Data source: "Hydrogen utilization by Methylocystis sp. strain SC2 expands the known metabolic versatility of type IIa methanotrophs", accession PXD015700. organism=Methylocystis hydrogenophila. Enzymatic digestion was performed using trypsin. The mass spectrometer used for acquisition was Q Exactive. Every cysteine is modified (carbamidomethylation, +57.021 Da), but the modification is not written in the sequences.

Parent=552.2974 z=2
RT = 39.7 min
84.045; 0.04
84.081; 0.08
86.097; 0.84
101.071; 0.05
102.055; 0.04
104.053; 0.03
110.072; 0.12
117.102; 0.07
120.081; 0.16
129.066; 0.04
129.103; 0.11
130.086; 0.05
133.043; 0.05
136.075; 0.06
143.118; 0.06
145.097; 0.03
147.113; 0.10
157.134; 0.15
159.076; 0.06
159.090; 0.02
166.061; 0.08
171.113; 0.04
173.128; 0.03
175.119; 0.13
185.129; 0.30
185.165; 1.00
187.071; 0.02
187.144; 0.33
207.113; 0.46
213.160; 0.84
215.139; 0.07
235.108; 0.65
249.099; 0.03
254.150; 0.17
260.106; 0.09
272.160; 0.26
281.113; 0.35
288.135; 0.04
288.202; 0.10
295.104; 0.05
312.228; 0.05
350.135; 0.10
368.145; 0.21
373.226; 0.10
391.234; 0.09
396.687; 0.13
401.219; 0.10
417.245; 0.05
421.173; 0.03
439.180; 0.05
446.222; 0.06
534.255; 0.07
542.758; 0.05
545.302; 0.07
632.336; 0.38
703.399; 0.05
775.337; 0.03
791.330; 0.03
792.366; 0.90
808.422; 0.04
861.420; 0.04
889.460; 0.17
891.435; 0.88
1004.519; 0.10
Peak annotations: {"175.119": "y1 +R", "288.202": "y2 +I", "417.245": "y3 +E", "545.302": "y4 +Q", "632.336": "y5 +S", "792.366": "y6 +C", "396.687": "y6++", "891.435": "y7 +V", "446.222": "y7++", "1004.519": "y8 +L", "213.160": "b2 +VL", "312.228": "b3 +V", "775.337": "y6-NH3", "185.165": "a2", "260.106": "internal-VC", "84.045": "immonium E-H2O", "86.097": "immonium L/I", "101.071": "immonium Q", "102.055": "immonium E", "133.043": "immonium C(cam)"}
Sequences that fit:
1. VLVCSQEIR: 0.99
Mods: only the fixed ones
Elemental formula: C46H82N14O15S
Monoisotopic mass: 1102.5805 Da
Intensity explained: 53%
Backbone bonds with an ion: 8 of 8
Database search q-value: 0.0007